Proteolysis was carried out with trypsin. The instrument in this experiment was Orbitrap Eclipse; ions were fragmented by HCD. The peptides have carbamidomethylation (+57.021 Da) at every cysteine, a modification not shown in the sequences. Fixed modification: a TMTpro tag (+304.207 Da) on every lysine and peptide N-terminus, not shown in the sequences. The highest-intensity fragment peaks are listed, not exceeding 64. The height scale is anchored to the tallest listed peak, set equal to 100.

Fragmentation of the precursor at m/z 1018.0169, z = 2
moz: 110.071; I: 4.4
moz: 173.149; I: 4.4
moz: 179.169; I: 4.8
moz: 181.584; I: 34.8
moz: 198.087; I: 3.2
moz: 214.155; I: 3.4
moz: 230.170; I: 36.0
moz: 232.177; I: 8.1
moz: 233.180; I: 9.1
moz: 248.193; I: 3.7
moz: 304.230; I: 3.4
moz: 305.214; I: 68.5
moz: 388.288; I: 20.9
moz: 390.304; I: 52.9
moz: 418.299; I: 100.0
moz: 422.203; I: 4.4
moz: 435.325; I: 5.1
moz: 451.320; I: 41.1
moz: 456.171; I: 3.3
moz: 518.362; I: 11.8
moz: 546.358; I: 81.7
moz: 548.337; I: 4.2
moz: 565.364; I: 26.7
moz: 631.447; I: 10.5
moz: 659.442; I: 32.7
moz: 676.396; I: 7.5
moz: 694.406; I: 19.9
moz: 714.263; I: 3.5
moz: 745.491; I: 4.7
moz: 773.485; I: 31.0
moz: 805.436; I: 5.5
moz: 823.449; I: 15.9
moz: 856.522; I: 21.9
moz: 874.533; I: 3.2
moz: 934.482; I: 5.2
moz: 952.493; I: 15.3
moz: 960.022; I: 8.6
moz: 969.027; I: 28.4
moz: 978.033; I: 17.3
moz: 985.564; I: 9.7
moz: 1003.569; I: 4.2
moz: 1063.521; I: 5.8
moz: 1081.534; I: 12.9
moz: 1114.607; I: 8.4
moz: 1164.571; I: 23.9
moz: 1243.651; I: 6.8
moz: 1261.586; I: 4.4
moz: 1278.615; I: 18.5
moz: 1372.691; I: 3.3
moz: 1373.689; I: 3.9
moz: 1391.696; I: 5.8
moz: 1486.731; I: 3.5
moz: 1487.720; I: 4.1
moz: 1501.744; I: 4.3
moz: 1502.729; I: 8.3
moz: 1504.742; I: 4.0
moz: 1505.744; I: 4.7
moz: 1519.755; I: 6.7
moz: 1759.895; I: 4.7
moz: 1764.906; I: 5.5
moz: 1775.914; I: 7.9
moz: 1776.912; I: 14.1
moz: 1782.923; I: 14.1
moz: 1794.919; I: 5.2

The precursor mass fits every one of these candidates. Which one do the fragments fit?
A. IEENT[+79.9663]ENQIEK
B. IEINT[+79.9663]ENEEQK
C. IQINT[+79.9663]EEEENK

The answer is C. Matching b and y ions: 3 for A, 3 for B and 10 for C.

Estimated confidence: 99%
Annotation:
305.214 → tag ion
390.304 → a1
418.299 → b1
451.320 → y1
518.362 → a2
546.358 → b2
548.337 → y2-NH3
565.364 → y2
631.447 → a3
659.442 → b3
676.396 → y3-H2O
694.406 → y3
745.491 → a4
773.485 → b4
805.436 → y4-H2O
823.449 → y4
856.522 → b5-H3PO4
934.482 → y5-H2O
952.493 → y5
969.027 → p-H3PO4++
985.564 → b6-H3PO4
1063.521 → y6-H2O
1081.534 → y6
1114.607 → b7-H3PO4
1164.571 → y7-H3PO4
1243.651 → b8-H3PO4
1278.615 → y8-H3PO4
1372.691 → b9-H3PO4
1373.689 → b9-H3PO4 isotope
1391.696 → y9-H3PO4
1486.731 → b10-H3PO4
1519.755 → y10-H3PO4